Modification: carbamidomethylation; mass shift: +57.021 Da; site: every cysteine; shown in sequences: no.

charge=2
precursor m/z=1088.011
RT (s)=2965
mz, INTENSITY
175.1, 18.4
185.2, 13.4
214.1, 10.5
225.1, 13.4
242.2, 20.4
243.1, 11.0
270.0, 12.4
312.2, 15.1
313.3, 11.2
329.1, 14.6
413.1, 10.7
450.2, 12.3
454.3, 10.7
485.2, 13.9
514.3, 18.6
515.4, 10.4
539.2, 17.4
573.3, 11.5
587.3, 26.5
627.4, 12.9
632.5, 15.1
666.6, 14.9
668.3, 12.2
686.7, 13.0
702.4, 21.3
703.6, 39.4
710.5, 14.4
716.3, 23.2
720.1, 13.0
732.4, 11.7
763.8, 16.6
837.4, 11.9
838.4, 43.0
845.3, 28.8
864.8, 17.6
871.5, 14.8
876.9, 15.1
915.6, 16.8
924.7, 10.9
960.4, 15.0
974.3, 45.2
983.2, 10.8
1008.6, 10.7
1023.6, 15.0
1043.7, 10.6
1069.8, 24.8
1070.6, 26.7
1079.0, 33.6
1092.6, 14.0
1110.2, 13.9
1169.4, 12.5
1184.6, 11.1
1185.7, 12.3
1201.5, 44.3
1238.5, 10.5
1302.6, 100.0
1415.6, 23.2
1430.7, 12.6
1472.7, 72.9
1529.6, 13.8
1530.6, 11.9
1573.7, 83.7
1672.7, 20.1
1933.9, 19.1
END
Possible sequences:
1. QLSSSVTGLTNIEEENCQR(+10.01) (99%)
Modified residues: a heavy SILAC label on R19
Explained intensity: 56%
Backbone bonds with an ion: 13 of 18
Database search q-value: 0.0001
Source protein: Ras GTPase-activating-like protein IQGAP1 (IQGAP1, P46940)
Protein positions: 478-496
Measured neutral mass: 2174.007 Da
Order taken from the database: Q1-L2, N11-I12, N16-Q18
Fragment ions: y1 185.2, y4 587.3, y5 716.3, y6 845.3, y7 974.3, y9 1201.5, y10 1302.6, y11 1415.6, y12 1472.7, y13 1573.7, y14 1672.7, y14++ 837.4, y17 1933.9, b2 242.2, b3 329.1, b7 703.6, y15-H2O++ 871.5, b2-NH3 225.1, b3-NH3 312.2, b5-H2O 485.2, b11-H2O 1070.6, b12-NH3 1184.6, a2 214.1, a8 732.4, prec-H2O++ 1079.0

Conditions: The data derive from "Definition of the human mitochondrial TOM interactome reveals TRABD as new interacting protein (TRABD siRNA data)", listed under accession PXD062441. The analysed material came from Homo sapiens. Experimental condition: strain: HEK293 Flp-In T-REx; material: whole cell lysate; medium: SILAC DMEM high glucose with 10% dialyzed FBS; time: 72 h after siRNA transfection; silac mix: TRABD siRNA versus non-targeting siRNA. For digestion, trypsin was used. These are HCD spectra acquired on Orbitrap Ascend. MS2 resolution: low (0.5 m/z tolerance).